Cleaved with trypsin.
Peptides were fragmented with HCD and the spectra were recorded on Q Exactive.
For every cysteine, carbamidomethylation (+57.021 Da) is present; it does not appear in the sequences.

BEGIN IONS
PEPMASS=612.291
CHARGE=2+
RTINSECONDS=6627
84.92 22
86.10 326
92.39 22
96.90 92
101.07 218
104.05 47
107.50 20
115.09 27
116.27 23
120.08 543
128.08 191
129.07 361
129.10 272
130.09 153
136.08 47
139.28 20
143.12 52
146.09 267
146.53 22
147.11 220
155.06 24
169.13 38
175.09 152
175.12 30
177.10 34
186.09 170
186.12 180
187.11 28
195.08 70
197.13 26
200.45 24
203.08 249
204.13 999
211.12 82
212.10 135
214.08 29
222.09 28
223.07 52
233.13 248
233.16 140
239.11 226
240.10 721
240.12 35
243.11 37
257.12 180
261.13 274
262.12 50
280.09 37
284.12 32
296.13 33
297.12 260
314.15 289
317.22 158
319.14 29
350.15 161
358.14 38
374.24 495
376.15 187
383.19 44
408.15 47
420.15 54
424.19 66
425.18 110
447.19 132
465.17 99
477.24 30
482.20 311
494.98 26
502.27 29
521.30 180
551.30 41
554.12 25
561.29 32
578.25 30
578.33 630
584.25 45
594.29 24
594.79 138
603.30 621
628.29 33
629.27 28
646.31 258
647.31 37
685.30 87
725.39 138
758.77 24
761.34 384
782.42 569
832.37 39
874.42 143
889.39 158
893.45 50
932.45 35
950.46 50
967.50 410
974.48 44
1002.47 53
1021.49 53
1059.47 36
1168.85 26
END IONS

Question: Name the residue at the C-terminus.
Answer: Arginine (R)

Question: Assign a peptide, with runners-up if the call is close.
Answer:
* MAFLDGSPTER (confidence 99%)

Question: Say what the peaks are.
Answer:
y1+ 175.12
y4+ 502.27
y6+ 646.31
y7+ 761.34
y8+ 874.42
y9+ 1021.49
b2+ 203.08
b3+ 350.15
a2+ 175.09
Imm-L/I 86.10
Imm-M 104.05
Imm-F 120.08
Likely interfering peptide: QQGQGFGFGLGK (2+), giving y1+ 147.11, y2+ 204.13, b2+ 257.12, b3+ 314.15, y3+ 317.22, y4+ 374.24, y5+ 521.30, y6+ 578.33, y7+ 725.39, y8+ 782.42, y10+ 967.50